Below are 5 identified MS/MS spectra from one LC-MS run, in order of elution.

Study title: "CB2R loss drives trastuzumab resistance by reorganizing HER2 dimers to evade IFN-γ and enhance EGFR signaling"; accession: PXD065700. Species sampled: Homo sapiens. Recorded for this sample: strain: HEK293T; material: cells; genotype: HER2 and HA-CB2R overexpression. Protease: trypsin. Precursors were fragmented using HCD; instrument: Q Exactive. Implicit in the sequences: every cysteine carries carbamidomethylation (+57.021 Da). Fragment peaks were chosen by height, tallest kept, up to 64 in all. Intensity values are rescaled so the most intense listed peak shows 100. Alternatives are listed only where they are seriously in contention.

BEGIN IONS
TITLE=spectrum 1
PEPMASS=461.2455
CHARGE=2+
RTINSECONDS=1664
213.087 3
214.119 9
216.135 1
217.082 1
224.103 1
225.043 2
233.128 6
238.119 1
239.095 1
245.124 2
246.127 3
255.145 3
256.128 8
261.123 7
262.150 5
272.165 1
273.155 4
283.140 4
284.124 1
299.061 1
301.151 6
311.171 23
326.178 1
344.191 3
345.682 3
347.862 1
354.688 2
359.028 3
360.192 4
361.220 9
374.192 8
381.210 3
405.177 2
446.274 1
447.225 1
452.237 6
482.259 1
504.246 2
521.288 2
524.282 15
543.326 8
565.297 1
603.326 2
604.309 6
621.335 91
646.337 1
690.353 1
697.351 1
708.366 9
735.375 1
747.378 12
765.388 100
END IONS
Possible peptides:
1) GVGSPYVSR (99%)
Assigned peaks: {"y2": 262.150, "y3": 361.220, "y4": 524.282, "y5": 621.335, "y5(2+)": 311.171, "y6": 708.366, "y6(2+)": 354.688, "y7": 765.388, "b3": 214.119, "b4": 301.151, "y2-NH3": 245.124, "y3-NH3": 344.191, "y5-H2O": 603.326, "y5-NH3": 604.309, "y6-H2O": 690.353, "y6-H2O(2+)": 345.682, "y7-H2O(2+)": 374.192, "b4-H2O": 283.140, "a4": 273.155, "precursor-H2O(2+)": 452.237, "int(PY-CO)": 233.128, "int(PY)": 261.123, "int(PYV)": 360.192, "int(GSPY)": 405.177, "int(SPYV)": 447.225}

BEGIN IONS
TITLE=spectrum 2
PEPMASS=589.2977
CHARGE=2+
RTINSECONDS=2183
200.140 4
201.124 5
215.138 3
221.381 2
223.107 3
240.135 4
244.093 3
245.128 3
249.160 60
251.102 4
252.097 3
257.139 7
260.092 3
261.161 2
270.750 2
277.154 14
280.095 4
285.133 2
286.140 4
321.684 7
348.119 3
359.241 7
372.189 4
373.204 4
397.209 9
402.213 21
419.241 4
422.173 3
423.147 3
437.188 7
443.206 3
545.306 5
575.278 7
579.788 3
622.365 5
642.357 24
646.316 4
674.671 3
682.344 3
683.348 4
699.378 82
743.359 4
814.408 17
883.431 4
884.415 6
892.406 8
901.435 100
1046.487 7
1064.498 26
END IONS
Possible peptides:
1) IYSDGPGEALR (99%)
Assigned peaks: {"y3": 359.241, "y5": 545.306, "y6": 642.357, "y6(2+)": 321.684, "y7": 699.378, "y8": 814.408, "y9": 901.435, "y10": 1064.498, "b2": 277.154, "y7-NH3": 682.344, "y9-H2O": 883.431, "y9-NH3": 884.415, "y10-H2O": 1046.487, "a2": 249.160, "int(YS-CO)": 223.107, "int(YS)": 251.102}

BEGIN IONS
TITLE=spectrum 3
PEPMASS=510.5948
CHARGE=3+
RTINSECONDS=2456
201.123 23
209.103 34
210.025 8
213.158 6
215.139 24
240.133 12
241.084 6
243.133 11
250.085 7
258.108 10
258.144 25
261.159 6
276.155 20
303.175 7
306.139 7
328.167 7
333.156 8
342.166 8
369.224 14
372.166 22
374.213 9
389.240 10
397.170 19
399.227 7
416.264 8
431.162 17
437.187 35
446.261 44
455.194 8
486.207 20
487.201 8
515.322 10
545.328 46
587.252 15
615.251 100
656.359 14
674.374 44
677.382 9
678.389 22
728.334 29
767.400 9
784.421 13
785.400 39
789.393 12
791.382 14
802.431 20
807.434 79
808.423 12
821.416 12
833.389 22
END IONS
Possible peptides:
1) AHYNELQEVGLEK (99%)
Assigned peaks: {"y2": 276.155, "y3": 389.240, "y4": 446.261, "y5": 545.328, "y6": 674.374, "y7": 802.431, "b2": 209.103, "b3": 372.166, "b4": 486.207, "b5": 615.251, "b6": 728.334, "y2-H2O": 258.144, "y6-H2O": 656.359, "y7-H2O": 784.421, "y7-NH3": 785.400, "a5": 587.252, "int(EL-CO)": 215.139, "int(EL)": 243.133, "int(QE)": 258.108}

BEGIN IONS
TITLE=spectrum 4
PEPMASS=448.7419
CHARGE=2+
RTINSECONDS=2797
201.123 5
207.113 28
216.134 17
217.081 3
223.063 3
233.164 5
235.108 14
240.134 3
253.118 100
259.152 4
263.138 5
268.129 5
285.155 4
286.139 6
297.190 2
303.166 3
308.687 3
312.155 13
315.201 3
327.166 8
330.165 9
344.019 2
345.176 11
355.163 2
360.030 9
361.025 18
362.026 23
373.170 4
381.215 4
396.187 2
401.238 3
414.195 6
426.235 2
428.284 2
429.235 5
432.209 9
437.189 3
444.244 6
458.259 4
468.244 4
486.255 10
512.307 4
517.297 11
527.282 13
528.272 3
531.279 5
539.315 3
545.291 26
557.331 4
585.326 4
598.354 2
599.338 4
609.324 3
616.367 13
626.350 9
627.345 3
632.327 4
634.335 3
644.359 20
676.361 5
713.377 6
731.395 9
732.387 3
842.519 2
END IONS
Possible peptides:
1) SKESLVSF (99%)
Assigned peaks: {"y2": 253.118, "b2": 216.134, "b3": 345.176, "b4": 432.209, "b5": 545.291, "b6": 644.359, "b7": 731.395, "y2-H2O": 235.108, "b3-H2O": 327.166, "b4-H2O": 414.195, "b5-H2O": 527.282, "b6-H2O": 626.350, "b7-H2O": 713.377, "a5": 517.297, "a6": 616.367, "int(SL)": 201.123, "int(ES)": 217.081, "int(ESL-H2O)": 312.155, "int(ESL)": 330.165, "int(ESLV)": 429.235, "int(KESL)": 458.259}

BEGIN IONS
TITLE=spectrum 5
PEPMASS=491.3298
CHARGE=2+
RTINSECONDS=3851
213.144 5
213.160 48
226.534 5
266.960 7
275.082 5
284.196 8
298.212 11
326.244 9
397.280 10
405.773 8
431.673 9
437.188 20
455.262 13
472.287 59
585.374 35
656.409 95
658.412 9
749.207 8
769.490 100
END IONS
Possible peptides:
1) VLIALPSLR (99%)
Assigned peaks: {"y4": 472.287, "y5": 585.374, "y6": 656.409, "y7": 769.490, "b2": 213.160, "b3": 326.244, "b4": 397.280, "y4-NH3": 455.262, "int(LIA)": 298.212}